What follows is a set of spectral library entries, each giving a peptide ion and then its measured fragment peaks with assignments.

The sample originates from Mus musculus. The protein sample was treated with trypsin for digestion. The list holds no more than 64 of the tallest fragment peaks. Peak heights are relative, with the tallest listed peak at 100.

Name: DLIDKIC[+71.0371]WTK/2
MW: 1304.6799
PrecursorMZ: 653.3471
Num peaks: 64
101.071 13
102.055 22
110.072 16
120.081 76
129.066 30
129.102 74 y1-H2O
130.065 15
130.086 22 y1-NH3
136.076 41
147.076 12
147.113 38 y1
157.097 9
159.091 15 imm W
175.119 15
183.113 10
185.165 21
199.180 12
201.123 100 a2
212.103 10
215.138 11
218.150 10
226.118 12
229.118 63 b2
235.144 8
240.098 56
244.128 15
246.127 39
248.160 19 y2
249.122 10
258.108 11
263.139 8
274.121 13
277.118 8
311.136 17
314.170 8
342.202 8 b3
385.208 10
402.270 15
425.236 9 y6++
426.161 18
434.239 10 y3
482.748 15 y7++
531.320 17
539.291 25 y8++
547.286 9
595.830 12 y9++
608.285 35 y4
644.389 16
647.309 9
698.401 9 b6
715.431 28
721.369 30 y5
752.377 9
849.468 23 y6
862.506 16
874.417 8
881.428 10
964.492 70 y7
977.525 15
1031.534 8
1032.548 14
1035.488 8
1048.564 18
1077.584 30 y8
ID confidence: probable, 90%

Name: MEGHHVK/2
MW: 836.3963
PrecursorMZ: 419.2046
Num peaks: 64
104.053 100 imm M
110.071 32 imm H
126.055 7
129.102 53 y1-H2O
130.086 31 y1-NH3
136.076 12
147.113 42 y1
149.023 66
158.092 8
167.033 6
167.081 7
170.063 8
175.119 30
188.074 37
195.087 8 internal GH
209.139 9 internal HV-CO
215.084 11
232.140 6
233.095 57 a2
237.135 23 internal HV
246.181 17 y2
261.090 19 b2
275.125 7 internal HH
289.162 9 y5++
291.184 5
314.136 20
319.170 7
324.129 8 internal EGH
332.147 23 internal GHH
335.674 5
344.679 17 y6-H2O++
353.685 8 y6++
364.697 6
378.165 6
378.663 7
383.241 39 y3
386.673 11
387.172 19
391.194 7
401.192 5
410.200 10 p-H2O++
414.191 5
415.184 6
427.174 5 a4
430.206 8
431.211 21 internal GHHV
433.194 7
443.177 7
447.229 9
455.170 7 b4
461.189 21 internal EGHH
514.250 6
520.298 10 y4
542.284 13
560.258 18
564.231 15 a5
577.321 57 y5
592.230 15 b5
663.304 6 a6
688.359 14 y6-H2O
689.351 5
691.301 10 b6
706.362 50 y6
724.382 5
ID confidence: secure, 99%

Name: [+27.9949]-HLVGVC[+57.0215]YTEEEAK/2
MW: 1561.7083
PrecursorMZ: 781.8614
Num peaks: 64
102.055 4 imm E
110.072 21 imm H
112.087 4
120.081 11
129.102 14 y1-H2O
130.087 6 y1-NH3
136.075 9 imm Y
138.055 7
138.066 4 a1
147.112 10 y1
158.092 9
166.061 87 b1
175.119 47
218.150 15 y2
219.080 6
223.154 4
233.164 8
251.150 28 a2
261.132 7 b2-H2O
261.159 22
276.100 4
276.133 4
279.145 100 b2
286.150 14
292.130 4
303.178 5
316.131 4
329.182 5 y3-H2O
332.205 5
347.172 10
350.218 9 a3
357.187 16
360.202 6 b3-H2O
374.214 4
375.168 4
378.213 16 b3
408.228 17
435.235 28 b4
449.213 4
476.232 11 y4
479.263 6
504.257 16
521.283 5
534.304 5 b5
579.328 4
605.276 7 y5
607.321 4
660.305 9
660.807 14
694.335 5 b6
706.327 10 y6
763.407 7
764.394 17
765.350 4
772.855 26 p-H2O++
811.357 4
869.391 7 y7
989.531 5
1029.417 24 y8
1089.590 4
1128.475 6
1185.507 54 y10
1284.577 30 y11
1397.657 4 y12
ID confidence: probable, 90%